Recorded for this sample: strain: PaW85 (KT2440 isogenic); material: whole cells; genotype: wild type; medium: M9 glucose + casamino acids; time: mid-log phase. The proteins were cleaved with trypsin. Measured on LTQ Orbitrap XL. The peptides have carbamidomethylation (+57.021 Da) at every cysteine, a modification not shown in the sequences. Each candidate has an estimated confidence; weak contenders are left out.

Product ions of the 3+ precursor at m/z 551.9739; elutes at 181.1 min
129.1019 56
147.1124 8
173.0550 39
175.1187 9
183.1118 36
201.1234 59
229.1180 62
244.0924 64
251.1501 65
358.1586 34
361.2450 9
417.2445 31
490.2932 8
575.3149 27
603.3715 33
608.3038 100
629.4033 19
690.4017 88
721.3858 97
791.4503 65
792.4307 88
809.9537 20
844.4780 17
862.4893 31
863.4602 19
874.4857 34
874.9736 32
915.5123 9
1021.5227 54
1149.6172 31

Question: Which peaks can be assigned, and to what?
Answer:
147.1124 → y1 +K
361.2450 → y3 +TL
490.2932 → y4 +E
603.3715 → y5 +L
690.4017 → y6 +S
791.4503 → y7 +T
862.4893 → y8 +A
251.1501 → b2 +LH
608.3038 → b5 +LDE
721.3858 → b6 +L
792.4307 → b7 +A
863.4602 → b8 +A
129.1019 → y1-18
844.4780 → y8-18
915.5123 → y9-18
183.1118 → internal-SL-18
201.1234 → internal-SL
229.1180 → internal-LD
358.1586 → internal-LDE

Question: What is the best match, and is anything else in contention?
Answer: LHLDELAATSLETLK, firm, 99%

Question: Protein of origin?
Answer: Outer membrane protein assembly factor BamD (bamD, Q88Q73), residues 224 to 238.